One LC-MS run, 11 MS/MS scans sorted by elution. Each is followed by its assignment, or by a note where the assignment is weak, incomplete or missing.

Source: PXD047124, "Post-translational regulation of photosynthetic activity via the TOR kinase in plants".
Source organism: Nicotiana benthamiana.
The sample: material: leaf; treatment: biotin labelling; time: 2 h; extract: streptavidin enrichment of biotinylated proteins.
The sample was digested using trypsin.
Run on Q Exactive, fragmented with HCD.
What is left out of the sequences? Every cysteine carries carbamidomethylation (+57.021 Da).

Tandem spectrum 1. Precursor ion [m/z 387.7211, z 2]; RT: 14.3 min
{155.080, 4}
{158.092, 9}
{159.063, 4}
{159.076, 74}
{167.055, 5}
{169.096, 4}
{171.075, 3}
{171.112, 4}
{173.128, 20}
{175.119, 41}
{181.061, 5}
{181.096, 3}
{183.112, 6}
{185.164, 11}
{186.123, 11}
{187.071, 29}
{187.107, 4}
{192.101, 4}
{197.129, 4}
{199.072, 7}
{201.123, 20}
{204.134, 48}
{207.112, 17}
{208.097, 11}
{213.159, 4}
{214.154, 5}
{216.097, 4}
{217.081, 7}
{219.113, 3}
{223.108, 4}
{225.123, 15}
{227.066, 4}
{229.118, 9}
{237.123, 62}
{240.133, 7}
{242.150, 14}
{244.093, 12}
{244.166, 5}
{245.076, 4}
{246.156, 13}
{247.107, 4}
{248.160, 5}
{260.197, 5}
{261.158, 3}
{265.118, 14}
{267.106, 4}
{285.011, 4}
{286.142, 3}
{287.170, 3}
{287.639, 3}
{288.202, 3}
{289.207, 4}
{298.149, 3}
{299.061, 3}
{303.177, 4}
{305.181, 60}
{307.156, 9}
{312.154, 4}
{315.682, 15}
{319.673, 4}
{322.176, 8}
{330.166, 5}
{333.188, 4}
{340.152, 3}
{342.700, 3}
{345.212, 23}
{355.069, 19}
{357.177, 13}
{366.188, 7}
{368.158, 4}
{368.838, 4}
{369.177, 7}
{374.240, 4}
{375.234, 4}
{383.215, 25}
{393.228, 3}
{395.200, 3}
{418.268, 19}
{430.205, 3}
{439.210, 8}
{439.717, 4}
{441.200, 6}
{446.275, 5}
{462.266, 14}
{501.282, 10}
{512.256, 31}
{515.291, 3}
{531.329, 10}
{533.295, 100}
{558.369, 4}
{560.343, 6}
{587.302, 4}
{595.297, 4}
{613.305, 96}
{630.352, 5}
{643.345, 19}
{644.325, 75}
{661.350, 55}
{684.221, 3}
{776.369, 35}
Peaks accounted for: 204.134 -> y2; 305.181 -> y3; 418.268 -> y4; 533.295 -> y5; 661.350 -> y6; 242.150 -> b2; 357.177 -> b3; 186.123 -> y2-H2O; 187.107 -> y2-NH3; 287.170 -> y3-H2O; 201.123 -> y4-NH3++; 643.345 -> y6-H2O; 644.325 -> y6-NH3; 322.176 -> y6-H2O++; 225.123 -> b2-NH3; 340.152 -> b3-NH3; 214.154 -> a2; 312.154 -> int DLT-H2O; 330.166 -> int DLT
Peptide matches: {"LQDLTGK": 0.85, "another sequence or form": 0.15}

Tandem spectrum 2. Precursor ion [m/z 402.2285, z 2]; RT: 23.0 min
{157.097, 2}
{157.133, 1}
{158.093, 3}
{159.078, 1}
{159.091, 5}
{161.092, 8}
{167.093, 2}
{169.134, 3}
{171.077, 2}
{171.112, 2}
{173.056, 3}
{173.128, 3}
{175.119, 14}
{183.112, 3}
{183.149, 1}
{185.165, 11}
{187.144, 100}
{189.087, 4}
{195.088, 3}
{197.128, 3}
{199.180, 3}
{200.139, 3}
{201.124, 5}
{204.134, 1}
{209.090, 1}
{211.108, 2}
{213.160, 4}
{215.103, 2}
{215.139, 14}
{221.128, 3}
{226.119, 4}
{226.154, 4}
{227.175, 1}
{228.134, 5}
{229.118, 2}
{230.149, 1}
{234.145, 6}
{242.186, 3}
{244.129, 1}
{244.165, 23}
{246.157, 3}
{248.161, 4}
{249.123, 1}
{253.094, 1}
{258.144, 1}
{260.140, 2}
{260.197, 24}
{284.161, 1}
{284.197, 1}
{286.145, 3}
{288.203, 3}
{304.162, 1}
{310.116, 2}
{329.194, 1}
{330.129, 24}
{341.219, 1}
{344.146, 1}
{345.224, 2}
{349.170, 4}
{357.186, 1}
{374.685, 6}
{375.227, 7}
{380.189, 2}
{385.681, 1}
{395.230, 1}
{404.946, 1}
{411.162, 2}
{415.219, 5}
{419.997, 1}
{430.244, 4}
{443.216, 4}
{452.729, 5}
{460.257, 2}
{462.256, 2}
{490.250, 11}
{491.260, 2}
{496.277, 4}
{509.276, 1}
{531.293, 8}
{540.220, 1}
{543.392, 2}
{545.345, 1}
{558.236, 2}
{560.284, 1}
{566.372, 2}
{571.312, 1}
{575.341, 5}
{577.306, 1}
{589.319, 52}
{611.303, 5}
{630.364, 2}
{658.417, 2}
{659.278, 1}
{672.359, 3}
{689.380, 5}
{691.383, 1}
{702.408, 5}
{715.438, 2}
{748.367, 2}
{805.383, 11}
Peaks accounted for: 260.197 -> y2; 375.227 -> y3; 490.250 -> y4; 589.319 -> y5; 702.408 -> y6; 215.139 -> b2; 242.186 -> y2-H2O; 571.312 -> y5-H2O; 197.128 -> b2-H2O; 187.144 -> a2; 185.165 -> int IV-CO; 201.124 -> int DL-CO; 213.160 -> int IV; 215.103 -> int VD; 229.118 -> int DL; 330.129 -> int VDD; 344.146 -> int DDL; 443.216 -> int IVDD
Peptide matches: {"TIVDDLK": 0.85, "another sequence or form": 0.15}

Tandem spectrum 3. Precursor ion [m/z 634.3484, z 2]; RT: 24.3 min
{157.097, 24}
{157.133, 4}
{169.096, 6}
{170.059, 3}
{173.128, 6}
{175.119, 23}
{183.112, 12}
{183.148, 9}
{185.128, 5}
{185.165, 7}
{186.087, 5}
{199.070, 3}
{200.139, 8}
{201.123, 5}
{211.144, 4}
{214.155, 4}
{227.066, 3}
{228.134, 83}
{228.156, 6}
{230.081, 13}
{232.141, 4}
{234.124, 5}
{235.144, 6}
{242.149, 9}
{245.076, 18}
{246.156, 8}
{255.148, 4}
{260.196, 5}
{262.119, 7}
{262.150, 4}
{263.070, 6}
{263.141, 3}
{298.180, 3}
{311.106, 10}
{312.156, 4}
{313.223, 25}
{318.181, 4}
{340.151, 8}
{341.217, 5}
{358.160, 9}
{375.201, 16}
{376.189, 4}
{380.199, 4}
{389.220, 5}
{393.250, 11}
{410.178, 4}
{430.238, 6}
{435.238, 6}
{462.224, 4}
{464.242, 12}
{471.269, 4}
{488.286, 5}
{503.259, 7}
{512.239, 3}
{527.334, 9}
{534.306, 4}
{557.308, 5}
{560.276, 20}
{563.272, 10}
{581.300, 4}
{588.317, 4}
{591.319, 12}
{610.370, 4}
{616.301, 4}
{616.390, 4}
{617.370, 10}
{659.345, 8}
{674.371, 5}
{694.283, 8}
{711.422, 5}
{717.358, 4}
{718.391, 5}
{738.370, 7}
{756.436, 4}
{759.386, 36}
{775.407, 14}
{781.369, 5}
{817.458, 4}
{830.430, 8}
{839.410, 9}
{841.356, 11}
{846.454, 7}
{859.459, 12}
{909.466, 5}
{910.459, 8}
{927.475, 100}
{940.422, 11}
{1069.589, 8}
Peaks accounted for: 462.224 -> y4; 563.272 -> y5; 759.386 -> y7; 380.199 -> y7++; 830.430 -> y8; 927.475 -> y9; 464.242 -> y9++; 157.097 -> b2; 228.134 -> b3; 341.217 -> b4; 909.466 -> y9-H2O; 910.459 -> y9-NH3; 200.139 -> a3; 313.223 -> a4; 242.149 -> int GAL
Peptide matches: {"VGALPAPVTDAEK": 0.95}

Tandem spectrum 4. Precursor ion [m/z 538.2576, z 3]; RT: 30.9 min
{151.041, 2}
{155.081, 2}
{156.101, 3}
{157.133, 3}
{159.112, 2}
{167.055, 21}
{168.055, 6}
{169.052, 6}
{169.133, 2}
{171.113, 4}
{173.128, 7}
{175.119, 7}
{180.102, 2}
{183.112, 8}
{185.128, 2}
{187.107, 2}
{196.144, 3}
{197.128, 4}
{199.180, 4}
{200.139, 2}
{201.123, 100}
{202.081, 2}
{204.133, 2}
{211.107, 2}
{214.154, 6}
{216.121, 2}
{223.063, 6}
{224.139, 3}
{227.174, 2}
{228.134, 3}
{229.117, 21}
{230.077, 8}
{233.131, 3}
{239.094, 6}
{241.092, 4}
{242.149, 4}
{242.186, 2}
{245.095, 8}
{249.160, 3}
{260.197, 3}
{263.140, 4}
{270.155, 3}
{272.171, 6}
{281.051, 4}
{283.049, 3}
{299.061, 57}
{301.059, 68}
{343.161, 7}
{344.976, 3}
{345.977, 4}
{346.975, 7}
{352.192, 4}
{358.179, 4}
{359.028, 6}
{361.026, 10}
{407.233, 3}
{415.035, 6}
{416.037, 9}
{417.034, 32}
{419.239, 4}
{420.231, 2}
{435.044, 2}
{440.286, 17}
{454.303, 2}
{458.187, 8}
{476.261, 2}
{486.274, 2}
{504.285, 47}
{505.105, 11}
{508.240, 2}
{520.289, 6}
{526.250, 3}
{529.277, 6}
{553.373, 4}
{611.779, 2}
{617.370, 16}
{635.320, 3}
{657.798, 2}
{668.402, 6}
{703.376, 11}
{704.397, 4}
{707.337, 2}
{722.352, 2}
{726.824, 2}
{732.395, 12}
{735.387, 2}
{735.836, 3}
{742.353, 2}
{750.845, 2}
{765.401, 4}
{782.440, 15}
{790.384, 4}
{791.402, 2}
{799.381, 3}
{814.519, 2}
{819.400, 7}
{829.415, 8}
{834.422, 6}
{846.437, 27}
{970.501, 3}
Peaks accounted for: none
Peptide matches: unknown
A peptide near this m/z would explain some peaks: DLNDLPM[Oxidation]LK (2+), giving 229.117 -> b2; 260.197 -> y2; 343.161 -> b3; 407.233 -> y3; 458.187 -> b4; 504.285 -> y4; 617.370 -> y5; 732.395 -> y6; 846.437 -> y7

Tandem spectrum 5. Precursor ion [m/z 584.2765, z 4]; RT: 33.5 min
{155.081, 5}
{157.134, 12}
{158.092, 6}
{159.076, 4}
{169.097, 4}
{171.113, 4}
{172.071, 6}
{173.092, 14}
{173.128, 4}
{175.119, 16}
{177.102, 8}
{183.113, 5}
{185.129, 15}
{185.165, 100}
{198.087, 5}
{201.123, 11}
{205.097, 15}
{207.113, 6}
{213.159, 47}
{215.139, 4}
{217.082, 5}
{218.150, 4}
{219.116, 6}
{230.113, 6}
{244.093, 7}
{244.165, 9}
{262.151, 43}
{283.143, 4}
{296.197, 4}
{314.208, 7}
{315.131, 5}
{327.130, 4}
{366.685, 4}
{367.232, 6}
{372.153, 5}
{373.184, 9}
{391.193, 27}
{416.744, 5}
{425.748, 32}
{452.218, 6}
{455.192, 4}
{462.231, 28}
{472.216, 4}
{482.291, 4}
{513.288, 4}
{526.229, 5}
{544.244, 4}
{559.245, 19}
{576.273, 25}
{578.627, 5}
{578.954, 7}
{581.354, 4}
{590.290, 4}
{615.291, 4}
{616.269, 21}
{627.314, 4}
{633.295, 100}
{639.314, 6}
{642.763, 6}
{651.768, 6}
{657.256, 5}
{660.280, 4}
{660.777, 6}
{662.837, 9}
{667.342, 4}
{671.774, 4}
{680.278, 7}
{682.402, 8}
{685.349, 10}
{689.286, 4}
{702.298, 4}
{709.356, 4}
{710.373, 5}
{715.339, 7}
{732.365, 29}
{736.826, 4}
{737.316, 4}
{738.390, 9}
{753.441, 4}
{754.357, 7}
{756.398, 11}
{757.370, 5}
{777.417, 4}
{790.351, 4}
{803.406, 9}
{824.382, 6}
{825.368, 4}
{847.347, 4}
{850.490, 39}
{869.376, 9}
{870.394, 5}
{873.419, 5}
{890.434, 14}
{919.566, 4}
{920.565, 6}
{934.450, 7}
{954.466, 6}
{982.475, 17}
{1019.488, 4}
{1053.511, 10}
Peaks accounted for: none
Peptide matches: no reliable match

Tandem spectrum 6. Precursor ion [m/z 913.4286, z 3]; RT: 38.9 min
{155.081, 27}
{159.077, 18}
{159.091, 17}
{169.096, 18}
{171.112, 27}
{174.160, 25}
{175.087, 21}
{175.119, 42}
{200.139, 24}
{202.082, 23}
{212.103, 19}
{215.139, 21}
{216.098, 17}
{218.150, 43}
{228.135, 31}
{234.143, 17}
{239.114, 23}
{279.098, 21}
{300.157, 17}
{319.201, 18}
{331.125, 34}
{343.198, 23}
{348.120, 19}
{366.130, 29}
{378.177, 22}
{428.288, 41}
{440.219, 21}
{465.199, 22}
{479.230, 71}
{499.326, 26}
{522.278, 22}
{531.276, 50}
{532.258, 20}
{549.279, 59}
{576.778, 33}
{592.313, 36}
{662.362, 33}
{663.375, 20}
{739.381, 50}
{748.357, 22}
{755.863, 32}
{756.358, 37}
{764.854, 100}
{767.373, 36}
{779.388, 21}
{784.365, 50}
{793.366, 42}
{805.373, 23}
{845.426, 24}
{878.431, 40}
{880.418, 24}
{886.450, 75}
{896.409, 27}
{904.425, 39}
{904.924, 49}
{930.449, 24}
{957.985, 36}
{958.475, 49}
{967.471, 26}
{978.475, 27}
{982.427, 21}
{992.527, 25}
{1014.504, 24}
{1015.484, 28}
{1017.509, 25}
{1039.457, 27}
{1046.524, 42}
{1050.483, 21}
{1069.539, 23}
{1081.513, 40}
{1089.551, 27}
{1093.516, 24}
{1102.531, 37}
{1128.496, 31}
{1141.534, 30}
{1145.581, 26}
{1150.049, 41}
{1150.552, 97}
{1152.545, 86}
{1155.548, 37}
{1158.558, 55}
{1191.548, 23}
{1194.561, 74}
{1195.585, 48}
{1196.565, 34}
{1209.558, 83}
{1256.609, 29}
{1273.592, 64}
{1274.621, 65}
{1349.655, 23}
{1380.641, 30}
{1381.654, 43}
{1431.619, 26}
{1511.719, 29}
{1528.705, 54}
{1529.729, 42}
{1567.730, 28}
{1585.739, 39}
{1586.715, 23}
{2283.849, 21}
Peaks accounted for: none
Peptide matches: no peptide assigned

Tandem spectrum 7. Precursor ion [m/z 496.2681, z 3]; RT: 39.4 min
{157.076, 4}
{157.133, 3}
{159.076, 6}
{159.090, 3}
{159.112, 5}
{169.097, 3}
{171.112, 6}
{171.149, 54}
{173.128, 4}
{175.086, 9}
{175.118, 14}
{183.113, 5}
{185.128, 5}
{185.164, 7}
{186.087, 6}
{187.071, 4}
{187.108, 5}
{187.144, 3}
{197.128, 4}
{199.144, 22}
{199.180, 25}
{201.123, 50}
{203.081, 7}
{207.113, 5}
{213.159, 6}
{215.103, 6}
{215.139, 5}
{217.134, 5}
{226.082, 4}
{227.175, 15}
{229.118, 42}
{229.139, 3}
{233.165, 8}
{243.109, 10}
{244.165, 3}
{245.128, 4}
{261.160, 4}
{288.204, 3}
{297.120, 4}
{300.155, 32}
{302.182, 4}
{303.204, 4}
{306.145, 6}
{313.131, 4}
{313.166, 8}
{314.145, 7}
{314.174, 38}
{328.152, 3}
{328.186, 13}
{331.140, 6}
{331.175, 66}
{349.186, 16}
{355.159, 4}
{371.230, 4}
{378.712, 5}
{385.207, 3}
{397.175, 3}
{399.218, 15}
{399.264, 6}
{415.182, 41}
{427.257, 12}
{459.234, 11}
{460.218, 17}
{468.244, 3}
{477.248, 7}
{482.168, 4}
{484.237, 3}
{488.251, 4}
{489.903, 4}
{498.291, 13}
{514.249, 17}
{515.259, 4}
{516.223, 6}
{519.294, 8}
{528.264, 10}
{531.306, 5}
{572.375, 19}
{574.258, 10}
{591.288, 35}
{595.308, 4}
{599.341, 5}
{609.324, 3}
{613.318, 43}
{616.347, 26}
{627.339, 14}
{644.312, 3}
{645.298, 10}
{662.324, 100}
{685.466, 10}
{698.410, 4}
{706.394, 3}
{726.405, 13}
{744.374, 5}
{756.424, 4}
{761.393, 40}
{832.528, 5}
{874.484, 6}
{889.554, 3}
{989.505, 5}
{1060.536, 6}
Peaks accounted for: none
Peptide matches: no peptide assigned

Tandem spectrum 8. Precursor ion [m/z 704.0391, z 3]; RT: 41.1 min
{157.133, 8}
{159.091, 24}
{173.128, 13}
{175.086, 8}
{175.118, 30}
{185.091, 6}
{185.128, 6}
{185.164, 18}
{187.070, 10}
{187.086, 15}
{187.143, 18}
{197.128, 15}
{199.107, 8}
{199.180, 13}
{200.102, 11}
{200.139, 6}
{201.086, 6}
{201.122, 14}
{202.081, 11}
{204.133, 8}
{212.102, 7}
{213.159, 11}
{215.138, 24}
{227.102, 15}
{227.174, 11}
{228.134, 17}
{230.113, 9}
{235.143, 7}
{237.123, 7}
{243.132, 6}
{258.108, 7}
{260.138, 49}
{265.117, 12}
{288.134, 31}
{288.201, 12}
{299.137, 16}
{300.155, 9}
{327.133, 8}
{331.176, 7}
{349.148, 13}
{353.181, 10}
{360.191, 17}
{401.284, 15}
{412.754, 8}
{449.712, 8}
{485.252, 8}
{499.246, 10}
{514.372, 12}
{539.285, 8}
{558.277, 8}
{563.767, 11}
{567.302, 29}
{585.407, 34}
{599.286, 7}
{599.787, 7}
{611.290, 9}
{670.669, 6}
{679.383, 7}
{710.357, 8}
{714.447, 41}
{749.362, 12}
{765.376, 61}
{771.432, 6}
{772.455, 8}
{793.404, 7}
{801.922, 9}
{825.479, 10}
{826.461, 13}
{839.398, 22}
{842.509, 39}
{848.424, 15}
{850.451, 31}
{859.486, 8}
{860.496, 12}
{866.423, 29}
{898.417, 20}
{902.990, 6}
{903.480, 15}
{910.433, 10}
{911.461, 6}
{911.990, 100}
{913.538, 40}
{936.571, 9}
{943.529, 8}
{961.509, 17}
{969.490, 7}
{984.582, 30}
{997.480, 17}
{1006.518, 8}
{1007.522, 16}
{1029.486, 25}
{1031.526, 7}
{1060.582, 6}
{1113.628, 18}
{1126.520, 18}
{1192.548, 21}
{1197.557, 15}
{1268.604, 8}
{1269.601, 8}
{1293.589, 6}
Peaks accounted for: none
Peptide matches: no peptide assigned

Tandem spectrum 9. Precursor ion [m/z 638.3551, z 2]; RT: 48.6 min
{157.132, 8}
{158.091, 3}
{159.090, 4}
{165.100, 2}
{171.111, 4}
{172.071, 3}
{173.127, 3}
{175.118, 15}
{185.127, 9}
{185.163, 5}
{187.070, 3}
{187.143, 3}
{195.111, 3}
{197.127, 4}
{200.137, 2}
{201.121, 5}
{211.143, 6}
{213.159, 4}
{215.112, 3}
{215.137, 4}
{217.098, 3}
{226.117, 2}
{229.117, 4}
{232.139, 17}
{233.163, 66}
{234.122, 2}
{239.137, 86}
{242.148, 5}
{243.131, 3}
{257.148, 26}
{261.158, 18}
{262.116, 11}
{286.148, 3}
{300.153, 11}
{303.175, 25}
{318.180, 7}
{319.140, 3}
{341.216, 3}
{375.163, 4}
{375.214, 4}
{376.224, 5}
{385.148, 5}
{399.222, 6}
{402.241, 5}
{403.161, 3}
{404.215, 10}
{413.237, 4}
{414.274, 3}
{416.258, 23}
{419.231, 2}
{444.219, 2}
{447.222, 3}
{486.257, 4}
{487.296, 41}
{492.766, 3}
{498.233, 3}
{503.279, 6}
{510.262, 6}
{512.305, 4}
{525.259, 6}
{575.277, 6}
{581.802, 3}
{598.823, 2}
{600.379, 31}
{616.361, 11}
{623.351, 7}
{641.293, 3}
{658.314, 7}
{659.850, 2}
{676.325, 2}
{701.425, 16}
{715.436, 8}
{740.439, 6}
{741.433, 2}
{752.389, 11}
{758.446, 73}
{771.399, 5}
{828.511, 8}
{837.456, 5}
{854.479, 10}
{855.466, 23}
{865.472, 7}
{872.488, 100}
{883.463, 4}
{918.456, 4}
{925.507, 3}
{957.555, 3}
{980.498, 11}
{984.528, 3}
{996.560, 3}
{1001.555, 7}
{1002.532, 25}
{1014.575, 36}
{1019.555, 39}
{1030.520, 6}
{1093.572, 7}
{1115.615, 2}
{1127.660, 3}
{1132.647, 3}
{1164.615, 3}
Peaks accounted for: 175.118 -> y1; 303.175 -> y2; 416.258 -> y3; 187.070 -> b2; 300.153 -> b3; 399.222 -> b4; 512.305 -> b5; 158.091 -> y1-NH3; 286.148 -> y2-NH3
Peptide matches: {"DAIVLGYQLQR": 0.65, "another sequence or form": 0.35}

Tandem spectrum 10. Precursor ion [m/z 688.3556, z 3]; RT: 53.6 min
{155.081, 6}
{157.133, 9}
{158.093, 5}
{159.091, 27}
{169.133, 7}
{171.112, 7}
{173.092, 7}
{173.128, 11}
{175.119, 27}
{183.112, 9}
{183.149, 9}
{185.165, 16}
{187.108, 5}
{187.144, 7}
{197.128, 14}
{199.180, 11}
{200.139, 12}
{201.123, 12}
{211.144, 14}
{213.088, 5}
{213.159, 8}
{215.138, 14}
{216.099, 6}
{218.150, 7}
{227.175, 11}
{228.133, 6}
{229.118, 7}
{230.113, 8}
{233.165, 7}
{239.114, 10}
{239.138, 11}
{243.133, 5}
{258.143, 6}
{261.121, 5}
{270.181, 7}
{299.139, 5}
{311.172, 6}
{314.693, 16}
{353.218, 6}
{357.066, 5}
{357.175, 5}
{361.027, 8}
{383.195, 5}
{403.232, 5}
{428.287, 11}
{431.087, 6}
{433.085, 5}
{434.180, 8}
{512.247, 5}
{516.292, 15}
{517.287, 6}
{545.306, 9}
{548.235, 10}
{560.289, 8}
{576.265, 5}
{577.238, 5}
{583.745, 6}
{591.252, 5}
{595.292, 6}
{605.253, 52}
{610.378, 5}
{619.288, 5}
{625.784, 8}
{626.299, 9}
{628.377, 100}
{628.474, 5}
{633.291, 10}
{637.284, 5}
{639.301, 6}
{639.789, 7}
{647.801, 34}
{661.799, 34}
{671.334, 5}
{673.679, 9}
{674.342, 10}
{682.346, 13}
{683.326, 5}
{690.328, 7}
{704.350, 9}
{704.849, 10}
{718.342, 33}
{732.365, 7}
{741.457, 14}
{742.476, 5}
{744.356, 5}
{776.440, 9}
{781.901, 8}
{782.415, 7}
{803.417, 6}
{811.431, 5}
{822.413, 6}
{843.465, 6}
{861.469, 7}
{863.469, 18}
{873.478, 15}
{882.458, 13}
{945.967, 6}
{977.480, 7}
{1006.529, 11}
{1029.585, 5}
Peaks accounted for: none
Peptide matches: no peptide assigned

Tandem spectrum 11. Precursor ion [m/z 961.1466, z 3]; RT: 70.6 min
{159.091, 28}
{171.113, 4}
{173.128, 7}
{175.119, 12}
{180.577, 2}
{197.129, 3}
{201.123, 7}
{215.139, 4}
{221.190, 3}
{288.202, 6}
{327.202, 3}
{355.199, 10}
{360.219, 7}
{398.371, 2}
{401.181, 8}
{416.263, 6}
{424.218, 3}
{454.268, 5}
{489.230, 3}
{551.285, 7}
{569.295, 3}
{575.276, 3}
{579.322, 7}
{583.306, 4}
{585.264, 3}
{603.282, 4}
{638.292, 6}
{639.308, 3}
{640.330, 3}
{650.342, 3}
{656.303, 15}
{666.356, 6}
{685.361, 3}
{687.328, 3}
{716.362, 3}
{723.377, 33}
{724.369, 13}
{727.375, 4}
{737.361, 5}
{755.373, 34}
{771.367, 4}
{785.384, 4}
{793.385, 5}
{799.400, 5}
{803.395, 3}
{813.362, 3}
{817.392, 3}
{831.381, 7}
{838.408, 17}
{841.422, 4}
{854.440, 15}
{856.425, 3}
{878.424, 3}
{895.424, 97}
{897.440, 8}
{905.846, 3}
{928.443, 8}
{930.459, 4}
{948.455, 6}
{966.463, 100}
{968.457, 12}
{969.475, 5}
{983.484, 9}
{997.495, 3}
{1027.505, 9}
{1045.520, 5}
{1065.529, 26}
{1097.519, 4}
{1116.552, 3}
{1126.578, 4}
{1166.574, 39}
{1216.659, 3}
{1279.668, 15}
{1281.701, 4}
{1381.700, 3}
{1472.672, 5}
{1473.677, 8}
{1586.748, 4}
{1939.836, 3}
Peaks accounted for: none
Peptide matches: unassigned